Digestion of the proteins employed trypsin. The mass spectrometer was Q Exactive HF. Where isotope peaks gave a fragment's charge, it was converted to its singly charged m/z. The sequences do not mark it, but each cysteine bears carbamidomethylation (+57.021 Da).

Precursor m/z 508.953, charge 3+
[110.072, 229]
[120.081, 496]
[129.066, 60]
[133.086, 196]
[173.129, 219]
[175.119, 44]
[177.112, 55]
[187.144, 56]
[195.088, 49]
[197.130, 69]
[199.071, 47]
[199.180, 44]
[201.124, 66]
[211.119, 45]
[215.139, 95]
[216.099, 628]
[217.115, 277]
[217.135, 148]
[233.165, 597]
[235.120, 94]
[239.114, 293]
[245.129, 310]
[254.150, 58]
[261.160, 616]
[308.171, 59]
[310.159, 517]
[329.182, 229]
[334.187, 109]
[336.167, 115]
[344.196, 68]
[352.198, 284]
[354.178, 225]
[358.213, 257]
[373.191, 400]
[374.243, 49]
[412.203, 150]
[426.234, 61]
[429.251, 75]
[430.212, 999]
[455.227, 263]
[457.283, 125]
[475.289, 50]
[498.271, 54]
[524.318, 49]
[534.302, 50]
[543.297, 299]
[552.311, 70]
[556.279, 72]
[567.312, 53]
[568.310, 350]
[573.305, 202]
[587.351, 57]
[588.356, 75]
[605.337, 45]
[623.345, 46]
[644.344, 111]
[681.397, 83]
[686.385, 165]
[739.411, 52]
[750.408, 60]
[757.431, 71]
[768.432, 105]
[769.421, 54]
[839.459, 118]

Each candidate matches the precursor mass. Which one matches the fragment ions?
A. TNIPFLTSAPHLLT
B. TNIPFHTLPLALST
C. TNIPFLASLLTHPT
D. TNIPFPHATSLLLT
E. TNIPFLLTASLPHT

Final answer: C, TNIPFLASLLTHPT. Tally of matched b and y ions: 6 for A, 4 for B, 13 for C, 4 for D and 8 for E.

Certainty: 99%
Marked peaks:
110.072 → imm(H)
120.081 → imm(F)
199.071 → b2-NH3
216.099 → b2
217.115 → y2
329.182 → b3
334.187 → int. LTH-H2O
336.167 → y3-H2O
352.198 → int. LTH
354.178 → y3
358.213 → int. IPF
426.234 → b4
429.251 → int. PFLA
455.227 → y4
556.279 → b5-NH3
568.310 → y5
573.305 → b5
681.397 → y6
686.385 → b6
739.411 → b7-H2O
750.408 → y7-H2O
757.431 → b7
768.432 → y7
839.459 → y8